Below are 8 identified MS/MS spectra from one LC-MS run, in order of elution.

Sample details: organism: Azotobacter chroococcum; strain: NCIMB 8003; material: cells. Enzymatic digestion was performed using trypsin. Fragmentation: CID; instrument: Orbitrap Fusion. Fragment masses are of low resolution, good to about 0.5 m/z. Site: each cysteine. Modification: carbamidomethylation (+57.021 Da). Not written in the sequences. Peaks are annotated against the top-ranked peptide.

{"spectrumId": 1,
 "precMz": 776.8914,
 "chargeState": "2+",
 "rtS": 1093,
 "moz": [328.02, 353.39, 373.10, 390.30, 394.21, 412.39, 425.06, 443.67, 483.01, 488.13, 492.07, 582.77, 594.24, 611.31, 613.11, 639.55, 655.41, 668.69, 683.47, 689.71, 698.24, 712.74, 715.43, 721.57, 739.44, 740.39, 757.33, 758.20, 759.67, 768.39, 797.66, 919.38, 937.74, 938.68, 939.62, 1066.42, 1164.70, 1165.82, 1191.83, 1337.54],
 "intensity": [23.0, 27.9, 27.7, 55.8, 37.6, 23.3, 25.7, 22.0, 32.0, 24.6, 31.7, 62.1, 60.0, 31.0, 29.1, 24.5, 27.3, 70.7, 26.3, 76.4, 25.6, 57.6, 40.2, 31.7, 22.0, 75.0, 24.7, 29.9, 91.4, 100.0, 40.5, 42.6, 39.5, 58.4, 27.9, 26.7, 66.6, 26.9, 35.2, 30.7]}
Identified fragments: 611.31 [y5]; 739.44 [y6 +K]; 937.74 [y8 +VV]; 582.77 [y10++ +PE]; 639.55 [y11++ +N]; 390.30 [b3 +CDN]; 715.43 [b6 +PEV]; 668.69 [b11++]; 373.10 [b3-NH3]; 698.24 [b6-NH3]
Peptide matches:
- CDNPEVVKQHQAK, 99%
Precursor mass error: +14.1 ppm | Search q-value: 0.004

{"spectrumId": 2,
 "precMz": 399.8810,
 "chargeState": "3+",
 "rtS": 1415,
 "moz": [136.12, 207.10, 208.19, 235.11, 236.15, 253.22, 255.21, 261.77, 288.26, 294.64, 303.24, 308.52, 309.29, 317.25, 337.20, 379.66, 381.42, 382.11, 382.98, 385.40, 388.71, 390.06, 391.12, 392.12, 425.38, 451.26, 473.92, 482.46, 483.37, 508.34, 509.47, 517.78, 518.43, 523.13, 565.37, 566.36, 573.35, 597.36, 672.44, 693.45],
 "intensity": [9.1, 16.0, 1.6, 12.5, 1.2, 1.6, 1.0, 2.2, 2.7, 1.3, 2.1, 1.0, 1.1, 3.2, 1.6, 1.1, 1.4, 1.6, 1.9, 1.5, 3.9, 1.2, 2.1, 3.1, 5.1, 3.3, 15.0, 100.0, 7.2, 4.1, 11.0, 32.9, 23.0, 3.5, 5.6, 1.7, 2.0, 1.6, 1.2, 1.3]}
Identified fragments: 288.26 [y2 +LR]; 451.26 [y3 +Y]; 508.34 [y4 +G]; 565.37 [y5 +G]; 693.45 [y6 +Q]; 425.38 [y7++ +R]; 482.46 [y8++ +N]; 517.78 [y9++ +A]; 235.11 [b2 +YA]; 317.25 [b5++ +NRQ]; 473.92 [y8-NH3++]; 509.47 [y9-NH3++]; 207.10 [a2]; 136.12 [immonium Y]; 566.36 [y5 iso1]
Peptide matches:
- YANRQGGYLR, 99%
Precursor mass error: +13.4 ppm | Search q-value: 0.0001

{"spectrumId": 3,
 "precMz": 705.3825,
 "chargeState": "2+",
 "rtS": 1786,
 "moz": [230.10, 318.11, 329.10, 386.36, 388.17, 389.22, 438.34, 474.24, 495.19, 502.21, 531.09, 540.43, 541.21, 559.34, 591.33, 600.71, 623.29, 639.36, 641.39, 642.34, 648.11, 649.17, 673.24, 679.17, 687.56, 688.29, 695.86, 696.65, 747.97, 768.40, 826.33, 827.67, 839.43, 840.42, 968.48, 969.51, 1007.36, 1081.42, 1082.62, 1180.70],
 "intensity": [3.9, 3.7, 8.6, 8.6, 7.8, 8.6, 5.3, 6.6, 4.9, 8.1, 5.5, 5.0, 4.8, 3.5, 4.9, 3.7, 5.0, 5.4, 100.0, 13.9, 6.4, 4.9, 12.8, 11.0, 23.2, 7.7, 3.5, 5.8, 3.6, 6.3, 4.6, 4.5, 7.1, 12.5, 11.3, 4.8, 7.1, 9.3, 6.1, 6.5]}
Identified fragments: 540.43 [y5]; 639.36 [y6 +V]; 768.40 [y7 +E]; 839.43 [y8 +A]; 968.48 [y9 +E]; 1081.42 [y10 +I]; 1180.70 [y11 +V]; 230.10 [b2 +TQ]; 329.10 [b3 +V]; 1007.36 [b9]; 969.51 [y9 iso1]; 1082.62 [y10 iso1]
Peptide matches:
- TQVIEAEVHQAGK, 99%
Precursor mass error: +13.8 ppm | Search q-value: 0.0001

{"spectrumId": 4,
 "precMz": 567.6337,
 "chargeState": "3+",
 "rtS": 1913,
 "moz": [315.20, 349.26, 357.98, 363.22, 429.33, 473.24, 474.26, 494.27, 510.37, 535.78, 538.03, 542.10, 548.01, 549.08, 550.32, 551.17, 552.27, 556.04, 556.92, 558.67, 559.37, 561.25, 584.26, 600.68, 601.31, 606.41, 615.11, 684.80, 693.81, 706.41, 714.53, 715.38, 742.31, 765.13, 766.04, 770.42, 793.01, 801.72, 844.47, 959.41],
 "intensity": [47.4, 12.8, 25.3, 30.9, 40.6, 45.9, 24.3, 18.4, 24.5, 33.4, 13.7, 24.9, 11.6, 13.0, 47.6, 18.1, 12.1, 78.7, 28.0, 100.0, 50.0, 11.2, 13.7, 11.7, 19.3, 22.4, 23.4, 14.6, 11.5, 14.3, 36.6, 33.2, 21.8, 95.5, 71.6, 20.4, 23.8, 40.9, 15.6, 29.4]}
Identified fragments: 315.20 [y3 +PAK]; 473.24 [y5 +GT]; 601.31 [y6 +Q]; 844.47 [y8 +EN]; 959.41 [y9 +D]; 714.53 [y13++]; 429.33 [b7++]; 615.11 [b10++ +ENQ]; 693.81 [b12++ +GT]; 584.26 [y6-NH3]; 349.26 [y7-H2O++]; 684.80 [b12-H2O++]; 742.31 [b6 or b13++]
Peptide matches:
- ICKLNIDENQGTPAK, 99%
Precursor mass error: +13.5 ppm | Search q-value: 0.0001

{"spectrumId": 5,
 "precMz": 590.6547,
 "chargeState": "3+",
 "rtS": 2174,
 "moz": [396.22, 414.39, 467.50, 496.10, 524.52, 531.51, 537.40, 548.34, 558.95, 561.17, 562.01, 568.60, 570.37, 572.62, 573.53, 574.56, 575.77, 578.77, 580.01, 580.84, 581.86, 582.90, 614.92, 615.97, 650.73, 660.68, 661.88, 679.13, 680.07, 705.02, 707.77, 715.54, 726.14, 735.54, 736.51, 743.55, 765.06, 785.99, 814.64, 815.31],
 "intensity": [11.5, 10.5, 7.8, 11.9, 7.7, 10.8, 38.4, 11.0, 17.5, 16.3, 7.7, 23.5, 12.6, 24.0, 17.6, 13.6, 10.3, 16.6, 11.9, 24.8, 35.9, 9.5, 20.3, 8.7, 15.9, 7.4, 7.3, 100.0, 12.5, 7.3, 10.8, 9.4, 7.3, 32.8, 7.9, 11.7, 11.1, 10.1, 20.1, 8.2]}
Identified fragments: 614.92 [y12++]; 650.73 [y13++ +A]; 679.13 [y14++ +G]; 735.54 [y15++ +L]; 785.99 [y16++ +T]; 814.64 [y17++ +G]; 414.39 [b5]; 396.22 [b5-H2O]
Peptide matches:
- AAGTLGAGQLEAGRAEAAR, 90%
Precursor mass error: +13.7 ppm | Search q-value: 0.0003

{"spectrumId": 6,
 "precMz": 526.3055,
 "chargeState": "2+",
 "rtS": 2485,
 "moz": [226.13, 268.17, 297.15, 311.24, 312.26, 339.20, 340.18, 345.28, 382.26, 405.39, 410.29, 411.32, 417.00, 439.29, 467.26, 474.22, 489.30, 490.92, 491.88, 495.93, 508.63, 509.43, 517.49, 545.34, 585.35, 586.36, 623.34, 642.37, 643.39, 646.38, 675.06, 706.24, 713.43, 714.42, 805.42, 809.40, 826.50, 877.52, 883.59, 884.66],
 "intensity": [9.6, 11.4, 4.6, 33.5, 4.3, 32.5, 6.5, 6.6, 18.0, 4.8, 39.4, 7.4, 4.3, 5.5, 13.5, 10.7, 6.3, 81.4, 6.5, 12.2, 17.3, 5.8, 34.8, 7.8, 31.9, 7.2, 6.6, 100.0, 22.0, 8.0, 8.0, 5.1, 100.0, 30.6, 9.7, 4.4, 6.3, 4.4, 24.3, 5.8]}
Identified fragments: 585.35 [y5]; 642.37 [y6 +G]; 713.43 [y7 +A]; 826.50 [y8 +L]; 883.59 [y9 +G]; 490.92 [y10++ +P]; 226.13 [b3 +APG]; 339.20 [b4 +L]; 410.29 [b5 +A]; 467.26 [b6 +G]; 877.52 [b10]; 809.40 [y8-NH3]; 311.24 [a4]; 382.26 [a5]; 439.29 [a6]; 517.49 [precursor-H2O++]; 411.32 [b5 iso1]; 586.36 [y5 iso1]; 643.39 [y6 iso1]; 714.42 [y7 iso1]; 884.66 [y9 iso1]
Peptide matches:
- APGLAGPALER, 99%
Precursor mass error: +13.5 ppm | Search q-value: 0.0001

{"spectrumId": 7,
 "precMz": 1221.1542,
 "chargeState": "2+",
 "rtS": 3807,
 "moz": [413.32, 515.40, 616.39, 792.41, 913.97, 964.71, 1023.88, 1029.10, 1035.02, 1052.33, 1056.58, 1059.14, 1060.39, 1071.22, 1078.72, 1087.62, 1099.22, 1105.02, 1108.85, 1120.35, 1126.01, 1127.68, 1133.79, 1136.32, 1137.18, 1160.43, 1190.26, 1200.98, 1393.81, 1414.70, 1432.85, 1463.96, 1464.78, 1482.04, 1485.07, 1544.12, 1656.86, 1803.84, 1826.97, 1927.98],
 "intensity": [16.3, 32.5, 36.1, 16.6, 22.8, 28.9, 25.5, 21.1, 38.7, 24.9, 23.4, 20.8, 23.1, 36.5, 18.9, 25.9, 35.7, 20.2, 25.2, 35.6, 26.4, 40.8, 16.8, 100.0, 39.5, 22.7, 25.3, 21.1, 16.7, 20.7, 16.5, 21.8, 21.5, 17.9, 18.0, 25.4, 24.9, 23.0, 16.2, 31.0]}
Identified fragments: 515.40 [y5]; 616.39 [y6 +T]; 1463.96 [y14]; 1023.88 [y20++]; 1052.33 [y21++ +G]; 1087.62 [y22++ +A]; 1136.32 [y23++ +P]; 792.41 [b9]; 1414.70 [b15]; 1108.85 [y11-H2O]; 1078.72 [y22-H2O++]; 1464.78 [y14 iso1]
Peptide matches:
- VAPAGPGEIADAHEVQGLLTPVDGK, 90%
Precursor mass error: +13.9 ppm | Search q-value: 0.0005

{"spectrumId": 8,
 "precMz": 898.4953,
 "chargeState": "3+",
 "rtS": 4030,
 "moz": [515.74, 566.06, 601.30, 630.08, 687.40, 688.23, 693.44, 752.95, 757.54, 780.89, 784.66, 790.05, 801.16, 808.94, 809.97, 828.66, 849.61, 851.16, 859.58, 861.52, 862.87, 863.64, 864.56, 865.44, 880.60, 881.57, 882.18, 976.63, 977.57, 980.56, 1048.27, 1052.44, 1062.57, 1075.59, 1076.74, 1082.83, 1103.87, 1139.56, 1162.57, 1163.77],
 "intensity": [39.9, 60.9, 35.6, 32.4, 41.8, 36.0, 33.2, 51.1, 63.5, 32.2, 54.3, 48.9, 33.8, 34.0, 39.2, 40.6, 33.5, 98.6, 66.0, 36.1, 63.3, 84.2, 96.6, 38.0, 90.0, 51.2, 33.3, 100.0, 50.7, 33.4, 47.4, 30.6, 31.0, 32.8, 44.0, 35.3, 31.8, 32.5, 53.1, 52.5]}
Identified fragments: 601.30 [y6]; 863.64 [y8 +FD]; 976.63 [y9 +I]; 1075.59 [y10 +V]; 1162.57 [y11 +S]; 693.44 [b6]; 566.06 [b10++]; 630.08 [b12++ +GA]; 687.40 [b13++ +D]; 809.97 [b16++ +SAS]; 859.58 [b17++ +V]; 1082.83 [b21++]; 1139.56 [b22++ +L]; 977.57 [y9 iso1]
Peptide matches:
- NRIPVIAQHTGADSASVIFDALQAAK, 90%
Precursor mass error: +12.8 ppm | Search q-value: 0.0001